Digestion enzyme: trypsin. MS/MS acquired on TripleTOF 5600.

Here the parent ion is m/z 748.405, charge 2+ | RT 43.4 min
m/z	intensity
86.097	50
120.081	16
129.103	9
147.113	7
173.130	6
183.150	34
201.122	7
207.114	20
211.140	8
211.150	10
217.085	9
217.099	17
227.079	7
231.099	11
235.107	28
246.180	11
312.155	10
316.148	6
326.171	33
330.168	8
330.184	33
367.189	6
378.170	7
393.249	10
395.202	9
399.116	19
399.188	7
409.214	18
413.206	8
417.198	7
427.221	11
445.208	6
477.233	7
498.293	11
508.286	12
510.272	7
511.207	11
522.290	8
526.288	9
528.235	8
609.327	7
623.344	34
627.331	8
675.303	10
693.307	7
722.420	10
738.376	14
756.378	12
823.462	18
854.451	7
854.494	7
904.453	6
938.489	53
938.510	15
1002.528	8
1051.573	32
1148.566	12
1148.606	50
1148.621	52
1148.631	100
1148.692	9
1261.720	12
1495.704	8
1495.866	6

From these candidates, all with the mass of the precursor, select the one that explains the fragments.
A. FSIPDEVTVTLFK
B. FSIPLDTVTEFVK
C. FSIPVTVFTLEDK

The answer is B.

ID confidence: 99%
Labelled peaks: 86.097 -> imm L/I | 120.081 -> imm F | 129.103 -> y1-H2O+ | 147.113 -> y1+ | 173.130 -> SI-CO internal | 183.150 -> IP-CO internal | 201.122 -> SI internal | 207.114 -> a2+ | 211.140 -> IP internal | 217.085 -> DT internal | 217.099 -> b2-H2O+ | 231.099 -> TE internal | 235.107 -> b2+ | 246.180 -> y2+ | 312.155 -> LDT-H2O internal | 316.148 -> DTV internal | 326.171 -> PLD internal | 330.168 -> LDT internal | 330.184 -> b3-H2O+ | 378.170 -> TEF internal | 393.249 -> y3+ | 417.198 -> DTVT internal | 427.221 -> PLDT internal | 477.233 -> VTEF internal | 522.290 -> y4+ | 526.288 -> y9++ | 623.344 -> y5+ | 627.331 -> PLDTVT internal | 722.420 -> y6+ | 756.378 -> b7-H2O+ | 823.462 -> y7+ | 938.489 -> y8+ | 1051.573 -> y9+ | 1148.621 -> y10+ | 1261.720 -> y11+